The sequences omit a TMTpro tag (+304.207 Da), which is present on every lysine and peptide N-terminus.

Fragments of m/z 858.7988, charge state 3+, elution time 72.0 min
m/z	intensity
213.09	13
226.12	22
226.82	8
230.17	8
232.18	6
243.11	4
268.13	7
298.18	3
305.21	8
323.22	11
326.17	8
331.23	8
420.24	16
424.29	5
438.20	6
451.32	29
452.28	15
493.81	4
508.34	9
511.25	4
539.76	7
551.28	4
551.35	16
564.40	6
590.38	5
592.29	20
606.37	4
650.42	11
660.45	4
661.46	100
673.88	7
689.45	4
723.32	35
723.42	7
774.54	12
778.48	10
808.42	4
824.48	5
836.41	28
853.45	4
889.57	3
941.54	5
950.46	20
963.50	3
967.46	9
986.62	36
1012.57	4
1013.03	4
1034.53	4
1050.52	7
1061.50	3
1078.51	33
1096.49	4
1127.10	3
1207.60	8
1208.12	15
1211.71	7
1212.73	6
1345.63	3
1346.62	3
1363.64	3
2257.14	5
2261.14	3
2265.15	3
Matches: {"N(deam)GDMLNQPSTPQPDIPLK": "very high, 99%"}
Mods: deamidation on N1
Theoretical neutral mass: 2573.3656 Da
Explained intensity: 66%
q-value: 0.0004
Measured neutral mass: 2573.375 Da
Annotation: 661.46 (y3); 986.62 (y6); 723.32 (b4); 1078.51 (b7); 451.32 (y1); 836.41 (b5); 226.12 (internal QP); 950.46 (b6); 592.29 (b3); 420.24 (b1); 213.09 (internal PD); 774.54 (y4); 326.17 (internal PDI); 305.21 (cleaved tag); 331.23 (y3 2+); 1050.52 (a7); 564.40 (y2); 438.20 (internal PQPD); 243.11 (internal NQ); 808.42 (a5); 551.28 (internal PQPDI); 493.81 (y6 2+); 606.37 (y8 2+); 511.25 (internal PSTPQ); 1363.64 (b10); 1345.63 (b10-H2O); 1061.50 (b7-NH3); 1346.62 (b10-NH3); 889.57 (y5)

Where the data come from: The digest was prepared with trypsin. The spectra were recorded on Orbitrap Fusion Lumos.